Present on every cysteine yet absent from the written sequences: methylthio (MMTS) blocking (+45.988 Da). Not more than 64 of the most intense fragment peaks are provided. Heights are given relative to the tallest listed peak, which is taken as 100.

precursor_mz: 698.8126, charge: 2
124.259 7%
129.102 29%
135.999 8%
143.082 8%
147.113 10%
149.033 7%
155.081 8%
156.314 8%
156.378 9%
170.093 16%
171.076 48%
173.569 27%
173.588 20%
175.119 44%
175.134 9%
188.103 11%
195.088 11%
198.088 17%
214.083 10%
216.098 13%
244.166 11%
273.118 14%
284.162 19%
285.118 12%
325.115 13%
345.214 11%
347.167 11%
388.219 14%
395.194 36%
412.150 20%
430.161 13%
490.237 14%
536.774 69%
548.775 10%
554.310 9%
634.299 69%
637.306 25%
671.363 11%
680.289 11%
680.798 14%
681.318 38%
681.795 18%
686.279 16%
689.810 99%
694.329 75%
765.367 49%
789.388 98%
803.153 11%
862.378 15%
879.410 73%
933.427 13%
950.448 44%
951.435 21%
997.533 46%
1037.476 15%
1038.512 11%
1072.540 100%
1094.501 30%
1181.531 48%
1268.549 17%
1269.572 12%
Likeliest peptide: QSSGSANAGFNSNR
Posterior probability: 99%
PTMs: none; Elemental formula: C54H85N21O23; Precursor error: -1.5 ppm; Matched intensity: 42%; Bond coverage: 11 of 13; Protein match: ATP-dependent RNA helicase DDX3Y (Ddx3y, Q62095); Taxon: Mus musculus; Precursor neutral mass: 1395.611 Da; Order taken from the database: N11-N13
Peak assignments:
175.119 → y1
188.103 → a2
198.088 → b2-18
216.098 → b2
273.118 → int(SAN)
285.118 → b3-18
430.161 → b5-17
490.237 → y4
637.306 → y5
686.279 → b8-17
689.810 → parent-18^2
694.329 → y6
765.367 → y7
862.378 → y8-17
879.410 → y8
933.427 → y9-17
950.448 → y9
1037.476 → y10
1094.501 → y11
1181.531 → y12
1268.549 → y13

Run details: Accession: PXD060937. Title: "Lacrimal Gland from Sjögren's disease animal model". The material is from Mus musculus. The sample: material: lacrimal gland; strain: BALB/c; health: healthy control; time: 38 weeks of age; extract: urea lysate, S-Trap tryptic digest. The digest was prepared with trypsin. For these measurements the instrument was Orbitrap Fusion ETD and fragmentation was done by HCD.